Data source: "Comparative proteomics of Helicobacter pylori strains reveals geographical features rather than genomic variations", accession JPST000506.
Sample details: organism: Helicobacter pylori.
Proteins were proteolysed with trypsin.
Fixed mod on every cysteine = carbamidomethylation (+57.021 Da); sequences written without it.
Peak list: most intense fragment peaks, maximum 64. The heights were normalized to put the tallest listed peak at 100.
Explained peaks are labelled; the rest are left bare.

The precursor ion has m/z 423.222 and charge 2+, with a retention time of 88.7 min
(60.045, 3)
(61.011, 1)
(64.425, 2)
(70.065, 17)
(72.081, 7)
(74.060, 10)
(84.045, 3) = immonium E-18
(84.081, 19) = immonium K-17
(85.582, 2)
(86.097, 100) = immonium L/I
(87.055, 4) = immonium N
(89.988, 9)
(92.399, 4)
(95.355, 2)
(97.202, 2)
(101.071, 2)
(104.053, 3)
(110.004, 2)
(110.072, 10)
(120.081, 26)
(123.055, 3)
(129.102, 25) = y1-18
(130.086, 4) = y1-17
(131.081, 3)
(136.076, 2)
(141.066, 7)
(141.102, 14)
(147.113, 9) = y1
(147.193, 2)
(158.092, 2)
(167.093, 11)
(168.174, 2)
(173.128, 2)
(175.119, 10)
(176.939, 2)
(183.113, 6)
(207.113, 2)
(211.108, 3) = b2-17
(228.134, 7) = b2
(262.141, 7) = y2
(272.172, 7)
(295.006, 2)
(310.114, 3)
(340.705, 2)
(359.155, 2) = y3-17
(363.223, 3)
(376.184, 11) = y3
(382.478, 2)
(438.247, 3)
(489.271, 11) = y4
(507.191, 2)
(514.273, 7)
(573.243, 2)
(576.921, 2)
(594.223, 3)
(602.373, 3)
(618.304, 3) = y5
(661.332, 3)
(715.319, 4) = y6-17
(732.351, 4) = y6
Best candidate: LNELNDK 99%
Modified residues: none | Theoretical neutral mass: 844.4290 Da | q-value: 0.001 | From protein: Chromosomal replication initiator protein DnaA (dnaA, O26057) | Taxon: Helicobacter pylori | Precursor neutral mass: 844.429 Da | Residues the ladder does not order: none